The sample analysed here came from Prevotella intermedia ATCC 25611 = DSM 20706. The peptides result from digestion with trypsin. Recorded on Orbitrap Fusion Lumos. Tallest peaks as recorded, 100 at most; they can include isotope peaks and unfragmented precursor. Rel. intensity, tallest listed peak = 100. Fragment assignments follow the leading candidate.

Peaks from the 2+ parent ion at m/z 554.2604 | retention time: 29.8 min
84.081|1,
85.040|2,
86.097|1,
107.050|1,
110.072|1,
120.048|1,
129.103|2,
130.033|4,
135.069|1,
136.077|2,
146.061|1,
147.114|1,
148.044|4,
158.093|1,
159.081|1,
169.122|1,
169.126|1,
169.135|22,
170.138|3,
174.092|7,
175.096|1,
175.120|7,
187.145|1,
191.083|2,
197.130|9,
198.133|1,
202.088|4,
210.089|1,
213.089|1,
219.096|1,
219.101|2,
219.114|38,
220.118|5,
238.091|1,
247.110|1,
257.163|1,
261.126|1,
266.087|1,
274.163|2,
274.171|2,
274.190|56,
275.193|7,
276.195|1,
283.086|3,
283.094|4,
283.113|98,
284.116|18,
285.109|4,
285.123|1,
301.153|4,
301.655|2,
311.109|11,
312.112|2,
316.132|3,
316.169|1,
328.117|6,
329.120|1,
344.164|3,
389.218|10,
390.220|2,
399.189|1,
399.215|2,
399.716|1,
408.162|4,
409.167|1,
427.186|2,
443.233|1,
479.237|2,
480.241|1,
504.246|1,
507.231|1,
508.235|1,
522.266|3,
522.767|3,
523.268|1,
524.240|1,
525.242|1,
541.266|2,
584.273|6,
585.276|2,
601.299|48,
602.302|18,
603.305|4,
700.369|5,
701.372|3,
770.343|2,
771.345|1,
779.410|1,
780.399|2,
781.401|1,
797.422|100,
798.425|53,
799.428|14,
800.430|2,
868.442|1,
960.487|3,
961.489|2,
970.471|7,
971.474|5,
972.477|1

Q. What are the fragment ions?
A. y1 +R (175.120), y2 +V (274.190), y3 +D (389.218), y4 +D (504.246), y5 +P (601.299), y5++ (301.153), y6 +V (700.369), y7 +P (797.422), y7++ (399.215), y8 +Y (960.487), b2 +M[Oxidation]Y (311.109), b3 +P (408.162), b4 +V (507.231), y1-NH3 (158.093), y2-NH3 (257.163), y5-NH3 (584.273), y7-H2O (779.410), y7-NH3 (780.399), b2-CH4SO (247.110), b3-CH4SO (344.164), b4-CH4SO (443.233), b7-CH4SO (770.343), a1 (120.048), a2 (283.113), a4 (479.237), p-CH4SO++ (522.266), int. PV-CO (169.135), int. PV (197.130), int. PD (213.089), int. YP (261.126), int. PDD (328.117), int. VPDD (427.186), int. PVPDD (524.240), Imm-Y (136.077), int. PV-CO isotope (170.138), int. PV isotope (198.133), y2 isotope (275.193), y2 2nd isotope (276.195), a2 isotope (284.116), y5++ isotope (301.655), b2 isotope (312.112), int. PDD isotope (329.120), y3 isotope (390.220), y7++ isotope (399.716), b3 isotope (409.167), a4 isotope (480.241), b4 isotope (508.235), p-CH4SO++ isotope (522.767), p-CH4SO++ 2nd isotope (523.268), int. PVPDD isotope (525.242), y5-NH3 isotope (585.276), y5 isotope (602.302), y5 2nd isotope (603.305), y6 isotope (701.372), b7-CH4SO isotope (771.345), y7-NH3 isotope (781.401), y7 isotope (798.425), y7 2nd isotope (799.428), y7 3rd isotope (800.430), y8 isotope (961.489)

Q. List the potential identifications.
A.
* M[Oxidation]YPVPDDVR (0.99)